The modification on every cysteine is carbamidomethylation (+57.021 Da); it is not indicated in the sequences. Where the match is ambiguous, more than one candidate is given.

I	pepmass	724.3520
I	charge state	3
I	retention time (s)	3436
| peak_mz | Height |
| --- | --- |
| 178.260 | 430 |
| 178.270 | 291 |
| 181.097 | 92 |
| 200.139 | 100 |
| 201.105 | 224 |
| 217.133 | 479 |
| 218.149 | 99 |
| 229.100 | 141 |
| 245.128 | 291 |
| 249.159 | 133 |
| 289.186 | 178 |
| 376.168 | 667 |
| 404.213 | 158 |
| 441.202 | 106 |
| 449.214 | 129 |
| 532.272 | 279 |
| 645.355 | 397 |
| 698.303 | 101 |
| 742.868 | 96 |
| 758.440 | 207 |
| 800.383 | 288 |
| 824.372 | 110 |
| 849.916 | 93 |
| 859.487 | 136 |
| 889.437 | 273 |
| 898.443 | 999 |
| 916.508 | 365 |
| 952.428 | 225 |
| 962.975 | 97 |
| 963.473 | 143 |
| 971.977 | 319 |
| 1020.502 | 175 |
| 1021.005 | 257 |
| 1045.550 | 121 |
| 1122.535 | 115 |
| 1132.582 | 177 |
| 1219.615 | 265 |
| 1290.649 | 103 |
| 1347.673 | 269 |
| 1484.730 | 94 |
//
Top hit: MPFPVN[Deamidated]HGASSEGTLLQDAAK
Conf.: 99%
PTMs: deamidation on N6; Monoisotopic mass: 2170.0365 Da; Mass error: -1.1 ppm; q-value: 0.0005; From protein: Ubiquitin carboxyl-terminal hydrolase (UCHL1, A0A096MWM7); Measured neutral mass: 2170.034 Da; Order not shown by the fragments: A20-K21
Peak annotations: 200.14 is y2-H2O, 201.11 is a2, 217.13 is internal PF-CO, 218.15 is y2, 229.10 is b2, 245.13 is internal PF, 289.19 is y3, 376.17 is b3, 404.21 is y4, 441.20 is b8^2+, 449.21 is internal PVN[Deamidated]H, 532.27 is y5, 645.36 is y6, 698.30 is b14-H2O^2+, 742.87 is y15^2+, 758.44 is y7, 800.38 is y16^2+, 824.37 is b7, 849.92 is y17^2+, 859.49 is y8, 889.44 is y18-H2O^2+, 898.44 is y18^2+, 916.51 is y9, 952.43 is b9, 962.98 is y19-H2O^2+, 963.47 is y19-H2O^2+ M+1, 971.98 is y19^2+, 1020.50 is y20^2+, 1021.01 is y20^2+ M+1, 1045.55 is y10, 1132.58 is y11, 1219.62 is y12, 1290.65 is y13, 1347.67 is y14, 1484.73 is y15

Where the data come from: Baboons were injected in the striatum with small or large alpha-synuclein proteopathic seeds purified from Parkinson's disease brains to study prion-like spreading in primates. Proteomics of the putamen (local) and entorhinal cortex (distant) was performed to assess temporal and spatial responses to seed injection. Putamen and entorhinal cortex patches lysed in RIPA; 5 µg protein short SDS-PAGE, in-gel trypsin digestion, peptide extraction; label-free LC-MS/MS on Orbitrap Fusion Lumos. Sample conditions: organism: Papio (baboon). The peptides come from proteins digested with trypsin. Acquired on Orbitrap Fusion Lumos with HCD.